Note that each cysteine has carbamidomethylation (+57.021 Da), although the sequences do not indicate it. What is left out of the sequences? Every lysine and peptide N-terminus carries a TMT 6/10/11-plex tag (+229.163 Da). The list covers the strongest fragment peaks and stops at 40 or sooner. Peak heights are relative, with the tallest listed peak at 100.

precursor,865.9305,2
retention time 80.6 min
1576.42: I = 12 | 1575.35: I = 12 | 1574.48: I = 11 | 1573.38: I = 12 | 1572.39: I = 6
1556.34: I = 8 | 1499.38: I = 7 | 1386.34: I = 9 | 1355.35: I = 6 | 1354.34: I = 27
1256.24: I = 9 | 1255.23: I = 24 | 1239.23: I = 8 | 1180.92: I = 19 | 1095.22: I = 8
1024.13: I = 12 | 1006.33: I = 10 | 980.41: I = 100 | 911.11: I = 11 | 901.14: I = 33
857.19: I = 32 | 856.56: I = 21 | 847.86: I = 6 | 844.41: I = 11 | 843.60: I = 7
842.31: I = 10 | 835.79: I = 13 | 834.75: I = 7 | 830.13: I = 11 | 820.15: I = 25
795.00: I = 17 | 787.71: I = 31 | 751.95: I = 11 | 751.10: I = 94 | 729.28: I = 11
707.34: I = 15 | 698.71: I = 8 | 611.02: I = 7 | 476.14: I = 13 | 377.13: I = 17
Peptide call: FVCDCIGTGFLGR (confidence 99%)
Monoisotopic mass: 1729.8483 Da
Precursor error: -1.1 ppm
Matched intensity: 61%
Cleavages seen: 10 of 12
Observed mass: 1729.846 Da
Residues the ladder does not order: G7-G9
Fragment assignments: 707.34 y7+, 820.15 y8+, 980.41 y9+, 1095.22 y10+, 1255.23 y11+, 1354.34 y12+, 377.13 b1+, 476.14 b2+, 751.10 b4+, 911.11 b5+, 1024.13 b6+, 1239.23 b9+, 1386.34 b10+, 1499.38 b11+, 1556.34 b12+, 1006.33 b6-H2O+, 856.56 prec-H2O++, 751.95 b4+ 13C, 1256.24 y11+ 13C, 1355.35 y12+ 13C

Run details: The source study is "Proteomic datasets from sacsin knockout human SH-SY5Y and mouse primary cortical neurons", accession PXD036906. Sample organism: Mus musculus. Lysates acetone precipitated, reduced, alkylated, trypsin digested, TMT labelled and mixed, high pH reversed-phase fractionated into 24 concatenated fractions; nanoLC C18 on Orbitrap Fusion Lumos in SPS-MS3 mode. Digestion of the proteins employed trypsin. Dissociation method: CID. Fragments were measured at unit resolution, so match them within 0.5 m/z.